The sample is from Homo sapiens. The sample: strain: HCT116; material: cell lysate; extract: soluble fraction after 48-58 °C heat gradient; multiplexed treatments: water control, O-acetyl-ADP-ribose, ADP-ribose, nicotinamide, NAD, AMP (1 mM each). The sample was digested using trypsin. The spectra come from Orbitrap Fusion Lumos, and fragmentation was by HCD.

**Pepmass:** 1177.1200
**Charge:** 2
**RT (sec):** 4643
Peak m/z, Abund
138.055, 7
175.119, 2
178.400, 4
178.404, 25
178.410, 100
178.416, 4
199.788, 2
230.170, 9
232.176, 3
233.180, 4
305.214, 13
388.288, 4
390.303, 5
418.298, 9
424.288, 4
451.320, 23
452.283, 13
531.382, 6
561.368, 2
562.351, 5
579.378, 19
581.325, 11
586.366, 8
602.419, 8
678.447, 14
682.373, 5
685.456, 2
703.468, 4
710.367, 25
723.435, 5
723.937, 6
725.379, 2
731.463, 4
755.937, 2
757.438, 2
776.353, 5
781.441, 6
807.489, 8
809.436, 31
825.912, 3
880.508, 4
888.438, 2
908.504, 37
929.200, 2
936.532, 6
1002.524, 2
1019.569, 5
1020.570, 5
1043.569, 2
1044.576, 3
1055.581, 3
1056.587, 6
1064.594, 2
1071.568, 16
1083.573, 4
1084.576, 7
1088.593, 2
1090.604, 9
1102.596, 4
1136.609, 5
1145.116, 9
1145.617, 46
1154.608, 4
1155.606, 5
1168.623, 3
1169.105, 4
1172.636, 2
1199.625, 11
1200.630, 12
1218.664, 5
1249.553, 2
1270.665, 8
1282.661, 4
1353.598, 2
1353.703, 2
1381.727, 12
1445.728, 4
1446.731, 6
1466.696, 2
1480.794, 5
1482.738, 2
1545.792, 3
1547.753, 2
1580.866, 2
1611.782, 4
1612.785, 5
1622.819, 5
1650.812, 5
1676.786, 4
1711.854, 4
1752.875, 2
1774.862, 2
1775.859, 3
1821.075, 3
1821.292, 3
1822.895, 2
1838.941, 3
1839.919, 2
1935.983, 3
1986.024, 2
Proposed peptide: (+304.21)-FEEVVYQAM(+15.99)EEVQK(+304.21)
Probability: 99%
Modifications: a TMTpro tag on the N-terminus, oxidation on M9 and a TMTpro tag on K14 | Calculated mass: 2352.2168 Da | Cleavages seen: 13 of 13 | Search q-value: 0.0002 | From protein: Transforming acidic coiled-coil-containing protein 3 (TACC3, Q9Y6A5) | Position in protein: 679-692 | Protein's organism: Homo sapiens | Residues the ladder does not order: none
Peak labels: {"y1": 451.320, "y2": 579.378, "y3": 678.447, "y4": 807.489, "y5": 936.532, "y6": 1083.573, "y7": 1154.608, "y8": 1282.661, "y9": 1445.728, "b1": 452.283, "b2": 581.325, "b3": 710.367, "b4": 809.436, "b5": 908.504, "b6": 1071.568, "b7": 1199.625, "b8": 1270.665, "b12": 1774.862, "y2-18": 561.368, "y2-17": 562.351, "y6-64": 1019.569, "y7-64": 1090.604, "y8-64": 1218.664, "y9-64": 1381.727, "y10-64": 1480.794, "b9-64": 1353.703, "b10-64": 1482.738, "b11-64": 1611.782, "a1": 424.288, "a3": 682.373, "a4": 781.441, "a5": 880.508, "a6": 1043.569, "prec-64^2": 1145.116, "intact tag": 305.214, "y6-64+i": 1020.570, "y7+i": 1155.606, "b7+i": 1200.630, "y9+i": 1446.731, "b11-64+i": 1612.785, "b12+i": 1775.859}